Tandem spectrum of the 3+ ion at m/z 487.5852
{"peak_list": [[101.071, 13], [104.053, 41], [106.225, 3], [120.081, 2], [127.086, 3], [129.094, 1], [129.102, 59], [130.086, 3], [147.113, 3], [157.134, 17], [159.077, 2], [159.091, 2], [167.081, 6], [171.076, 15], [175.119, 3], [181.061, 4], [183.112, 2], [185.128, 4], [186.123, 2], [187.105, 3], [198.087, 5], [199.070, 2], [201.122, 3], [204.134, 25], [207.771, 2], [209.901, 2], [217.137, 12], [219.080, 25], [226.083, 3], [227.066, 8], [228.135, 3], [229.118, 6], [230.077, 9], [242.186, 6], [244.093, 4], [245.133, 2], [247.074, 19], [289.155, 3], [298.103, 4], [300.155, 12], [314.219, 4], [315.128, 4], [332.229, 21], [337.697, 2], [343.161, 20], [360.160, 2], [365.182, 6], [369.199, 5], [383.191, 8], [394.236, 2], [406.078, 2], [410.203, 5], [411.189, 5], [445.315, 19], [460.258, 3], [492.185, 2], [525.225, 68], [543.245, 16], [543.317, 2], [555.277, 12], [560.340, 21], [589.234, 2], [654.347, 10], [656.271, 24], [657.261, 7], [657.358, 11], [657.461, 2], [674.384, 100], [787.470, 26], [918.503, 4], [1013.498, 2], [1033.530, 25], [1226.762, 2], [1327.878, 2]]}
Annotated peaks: y1 +K 147.113; y2 +G 204.134; y3 +K 332.229; y4 +L 445.315; y5 +D 560.340; y6 +N 674.384; y6++ 337.697; y7 +I 787.470; y7++ 394.236; y8 +M 918.503; y9 +D 1033.530; b2 +QD 244.093; b3 +A 315.128; b5 +LD 543.245; y1-H2O 129.102; y1-NH3 130.086; y2-H2O 186.123; y2-NH3 187.105; y3-H2O 314.219; y5-NH3 543.317; y6-NH3 657.358; b2-H2O 226.083; b2-NH3 227.066; b3-NH3 298.103; b4-H2O 410.203; b4-NH3 411.189; b5-H2O 525.225; b6-H2O 656.271; b6-NH3 657.261; a1 101.071; AL-CO internal 157.134; AL internal 185.128; LD-CO internal 201.122; MI-CO internal 217.137; DM-CO internal 219.080; IN internal 228.135; LD internal 229.118; ND internal 230.077; LK internal 242.186; MI internal 245.133; DM internal 247.074; DAL internal 300.155; IND internal 343.161; LDM internal 360.160; M immonium 104.053
Call: QDALDMINDLKGK
Estimated confidence: secure
Mods: none
Elemental formula: C61H105N17O22S
Calculated mass: 1459.7341 Da
Mass error: -0.2 ppm
Intensity explained: 85%
Protein match: CoA-binding protein (NVIE_003120, A0A060HMT2)
Residues: 160-172

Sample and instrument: The sample was sourced from Nitrososphaera viennensis EN76. The sample: strain: EN76; material: cells; treatment: copper limitation (TETA chelator); time: 13 days; extract: TRIzol protein extract. Protease: trypsin. The instrument used was Q Exactive Plus. Peaks come from MaxQuant's processed lists, in which most multiply charged fragments are given as 1+.